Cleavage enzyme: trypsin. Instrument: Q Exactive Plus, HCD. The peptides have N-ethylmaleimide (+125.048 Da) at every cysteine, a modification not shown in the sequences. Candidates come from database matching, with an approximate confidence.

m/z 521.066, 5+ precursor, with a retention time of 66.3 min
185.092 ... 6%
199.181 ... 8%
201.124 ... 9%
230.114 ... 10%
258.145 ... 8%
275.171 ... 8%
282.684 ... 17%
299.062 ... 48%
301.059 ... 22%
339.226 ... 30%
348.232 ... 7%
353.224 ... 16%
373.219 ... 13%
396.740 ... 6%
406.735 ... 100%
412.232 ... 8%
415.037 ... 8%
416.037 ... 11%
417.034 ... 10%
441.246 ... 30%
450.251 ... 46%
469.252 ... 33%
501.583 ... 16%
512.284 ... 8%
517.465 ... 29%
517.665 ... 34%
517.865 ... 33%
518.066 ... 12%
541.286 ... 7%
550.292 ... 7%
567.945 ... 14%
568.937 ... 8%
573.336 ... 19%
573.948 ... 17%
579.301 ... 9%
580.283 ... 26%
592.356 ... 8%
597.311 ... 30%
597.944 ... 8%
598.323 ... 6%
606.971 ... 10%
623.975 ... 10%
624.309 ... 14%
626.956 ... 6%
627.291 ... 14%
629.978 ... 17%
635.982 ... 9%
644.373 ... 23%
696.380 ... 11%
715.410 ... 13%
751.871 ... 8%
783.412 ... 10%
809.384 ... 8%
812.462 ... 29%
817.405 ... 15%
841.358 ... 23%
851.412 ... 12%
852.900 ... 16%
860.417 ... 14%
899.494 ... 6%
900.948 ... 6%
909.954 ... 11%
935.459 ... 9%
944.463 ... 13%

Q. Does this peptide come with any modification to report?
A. No, there is none to report.

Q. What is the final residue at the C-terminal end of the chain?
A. K = lysine.

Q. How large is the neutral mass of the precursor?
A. Multiplying (m/z − 1.00728) by 5 gives a neutral mass of 2600.294 Da.

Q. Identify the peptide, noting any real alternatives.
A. EKRPVLSSSDYGRDEVSVQGHQK
Estimated confidence: almost certain

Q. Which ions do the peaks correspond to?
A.
mz,ion
275.17,y2 +QK
412.23,y3 +H
469.25,y4 +G
597.31,y5 +Q
696.38,y6 +V
783.41,y7 +S
751.87,y13^2
501.58,y13^3
809.38,y14^2 +D
852.90,y15^2 +S
568.94,y15^3
597.94,y16^3 +S
626.96,y17^3 +S
258.15,b2 +EK
550.29,b10^2
860.42,b15^2
573.95,b15^3
909.95,b16^2 +V
606.97,b16^3
635.98,b17^3 +S
580.28,y5-NH3
592.36,b5-H2O
353.22,b6-H2O^2
396.74,b7-H2O^2
541.29,b10-H2O^2
851.41,b15-H2O^2
900.95,b16-H2O^2
944.46,b17-H2O^2
517.47,p-H2O^5
517.67,p-NH3^5
517.87,p-NH3^5+i
518.07,p-NH3^5+2i
627.29,y17^3+i
Probable second peptide in the scan: AASPAASLPTR/2 at m/z 521.29, with b3 230.11, y3 373.22, y5 573.34, y6 644.37, y7 715.41, y8 812.46, y9 899.49